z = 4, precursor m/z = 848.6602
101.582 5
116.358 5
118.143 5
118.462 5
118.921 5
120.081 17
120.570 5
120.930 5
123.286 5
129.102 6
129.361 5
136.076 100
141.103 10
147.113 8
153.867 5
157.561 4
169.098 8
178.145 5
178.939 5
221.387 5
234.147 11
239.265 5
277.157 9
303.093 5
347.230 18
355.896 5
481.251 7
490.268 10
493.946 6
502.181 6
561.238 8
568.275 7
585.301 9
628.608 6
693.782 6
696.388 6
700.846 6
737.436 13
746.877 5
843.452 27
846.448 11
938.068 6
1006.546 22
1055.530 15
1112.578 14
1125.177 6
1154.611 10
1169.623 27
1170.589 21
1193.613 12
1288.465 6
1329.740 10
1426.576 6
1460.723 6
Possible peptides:
1) APSVRGQFYYISDDTPHQSYDNLNYILSK, probability 90%
Modifications: none
Formula: C153H223N39O49
Precursor mass error: -1.2 ppm
Species: Homo sapiens
Precursor neutral mass: 3390.612 Da
Peak annotations: 136.08 [imm Y], 843.45 [b8+], 347.23 [y3+], 120.08 [imm F], 737.44 [y6+], 234.15 [y2+], 141.10 [a2+], 585.30 [b10++], 147.11 [y1+], 169.10 [b2+], 696.39 [b7+], 129.10 [y1-H2O+]

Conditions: This sample is of Homo sapiens origin. Digest: trypsin. Dissociation method: HCD.